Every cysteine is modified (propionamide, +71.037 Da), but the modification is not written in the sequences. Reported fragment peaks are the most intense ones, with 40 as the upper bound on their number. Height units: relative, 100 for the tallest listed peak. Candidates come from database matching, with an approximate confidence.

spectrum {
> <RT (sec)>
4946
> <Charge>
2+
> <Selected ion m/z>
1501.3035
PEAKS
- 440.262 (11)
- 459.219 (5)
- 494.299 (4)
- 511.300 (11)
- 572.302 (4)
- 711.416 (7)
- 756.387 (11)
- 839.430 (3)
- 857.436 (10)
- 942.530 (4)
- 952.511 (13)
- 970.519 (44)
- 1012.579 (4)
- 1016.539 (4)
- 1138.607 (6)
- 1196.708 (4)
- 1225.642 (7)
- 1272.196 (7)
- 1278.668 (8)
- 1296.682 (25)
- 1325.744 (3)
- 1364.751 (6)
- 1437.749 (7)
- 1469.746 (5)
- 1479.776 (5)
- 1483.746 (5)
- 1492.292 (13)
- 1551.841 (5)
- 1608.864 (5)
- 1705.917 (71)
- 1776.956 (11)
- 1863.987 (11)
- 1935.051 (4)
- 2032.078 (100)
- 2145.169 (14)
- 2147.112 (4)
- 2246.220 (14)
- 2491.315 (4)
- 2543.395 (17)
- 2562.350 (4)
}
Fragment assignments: y4 at 440.262, y5 at 511.300, y7 at 711.416, y10 at 1012.579, y12 at 1196.708, y13 at 1325.744, y15 at 1551.841, y16 at 1608.864, y17 at 1705.917, y18 at 1776.956, y19 at 1863.987, y20 at 1935.051, y21 at 2032.078, y21^2 at 1016.539, y22 at 2145.169, y23 at 2246.220, y26 at 2543.395, y26^2 at 1272.196, y28^2 at 1364.751, b5 at 459.219, b8 at 756.387, b9 at 857.436, b10 at 970.519, b12 at 1138.607, b13 at 1225.642, b14 at 1296.682, b26 at 2491.315, b27 at 2562.350, y14-NH3 at 1437.749, b9-H2O at 839.430, b10-H2O at 952.511, b14-H2O at 1278.668, a10 at 942.530, p-H2O^2 at 1492.292
Call: GSEGKPSLTLPASAPGPEEALTTVTVAPAPR 99%
Formula: C131H217N35O45 | Share of listed intensity explained: 95% | Bond coverage: 17 of 30 | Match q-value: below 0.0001 | Protein: Protein PRRC2A (PRRC2A, P48634) | Position in protein: 1270-1300 | Order not fixed by the main ion series: G1-E3, G4-K5, P6-L8, P17-E18, A20-L21, T22-V24, T25-V26, P28-R31

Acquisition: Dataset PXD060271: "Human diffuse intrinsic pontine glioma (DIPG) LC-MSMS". The sample under study is from Homo sapiens. The study examines how H3.3K27M oncohistones drive CREB5/ID1 expression to sustain stem-like states in diffuse intrinsic pontine glioma (DIPG) cells, and how CREB5 works with the chromatin remodeler BRG1. This dataset is an anti-Flag immunoprecipitation mass spectrometry experiment in DIPG cells, comparing a Flag-tagged bait with an empty vector control. Protein cleavage by trypsin. Measured on Q Exactive HF (HCD).